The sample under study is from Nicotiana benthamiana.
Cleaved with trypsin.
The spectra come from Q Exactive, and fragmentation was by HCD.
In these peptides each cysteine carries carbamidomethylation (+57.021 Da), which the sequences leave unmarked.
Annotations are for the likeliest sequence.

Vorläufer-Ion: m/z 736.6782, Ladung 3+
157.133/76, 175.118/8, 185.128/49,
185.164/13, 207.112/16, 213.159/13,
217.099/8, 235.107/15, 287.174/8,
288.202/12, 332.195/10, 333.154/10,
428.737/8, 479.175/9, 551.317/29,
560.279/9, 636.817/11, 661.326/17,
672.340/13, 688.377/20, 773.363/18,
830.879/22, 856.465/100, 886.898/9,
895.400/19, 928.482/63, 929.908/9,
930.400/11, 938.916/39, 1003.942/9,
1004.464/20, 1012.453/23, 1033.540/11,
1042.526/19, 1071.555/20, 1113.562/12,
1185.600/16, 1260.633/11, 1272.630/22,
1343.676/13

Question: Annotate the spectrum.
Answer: 551.317 y5, 688.377 y6, 856.465 y8, 428.737 y8++, 1071.555 y10, 1185.600 y11, 1272.630 y12, 636.817 y12++, 1343.676 y13, 672.340 y13++, 773.363 y15++, 830.879 y16++, 895.400 y17++, 938.916 y18++, 1012.453 y19++, 185.128 b2, 332.195 b3, 929.908 y18-H2O++, 930.400 y18-NH3++, 1003.942 y19-NH3++, 157.133 a2, 207.112 internal FS-CO, 217.099 internal FS-H2O, 235.107 internal FS, 479.175 internal FSED

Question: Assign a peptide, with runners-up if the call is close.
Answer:
#1 ALFSEDSDASNSQPAHGSFLK [confident]

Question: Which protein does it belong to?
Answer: non-specific serine/threonine protein kinase (LOC104221844, A0A1U7VTR6, Nicotiana sylvestris), residues 513 to 533 (shared; other genes: 1).

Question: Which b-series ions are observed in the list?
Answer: b2 and b3.

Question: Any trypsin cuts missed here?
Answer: No.

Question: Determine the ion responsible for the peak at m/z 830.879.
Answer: The peak at m/z 830.879 is the ion y16++, which here means the last 16 residues (DSDASNSQPAHGSFLK), charge 2+.